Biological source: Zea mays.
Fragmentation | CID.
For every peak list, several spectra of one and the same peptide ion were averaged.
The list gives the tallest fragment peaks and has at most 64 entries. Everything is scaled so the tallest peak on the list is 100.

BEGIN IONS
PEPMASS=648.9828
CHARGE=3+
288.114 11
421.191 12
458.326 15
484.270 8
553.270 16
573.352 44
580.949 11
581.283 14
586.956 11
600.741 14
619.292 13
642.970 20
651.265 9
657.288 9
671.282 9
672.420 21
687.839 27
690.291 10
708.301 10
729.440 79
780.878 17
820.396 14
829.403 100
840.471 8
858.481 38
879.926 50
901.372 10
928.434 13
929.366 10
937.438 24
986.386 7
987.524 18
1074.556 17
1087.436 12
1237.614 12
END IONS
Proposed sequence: ADTPWHYSEEGVDLVVK (confidence 0.99)
Mods: none; Matched intensity: 85%; Cleavages seen: 13 of 16
Matched peaks: y4 (458.326), y5 (573.352), y6 (672.420), y7 (729.440), y8 (858.481), y9 (987.524), y10 (1074.556), y11 (1237.614), y12²⁺ (687.839), y13²⁺ (780.878), y14²⁺ (829.403), y14³⁺ (553.270), y15²⁺ (879.926), y15³⁺ (586.956), y16²⁺ (937.438), b3 (288.114), b6 (708.301), b9 (1087.436), y8-H2O (840.471), y14-H2O²⁺ (820.396), y16-H2O²⁺ (928.434), b6-H2O (690.291), precursor-H2O³⁺ (642.970), int(PWH) (421.191), int(PWHYS) (671.282)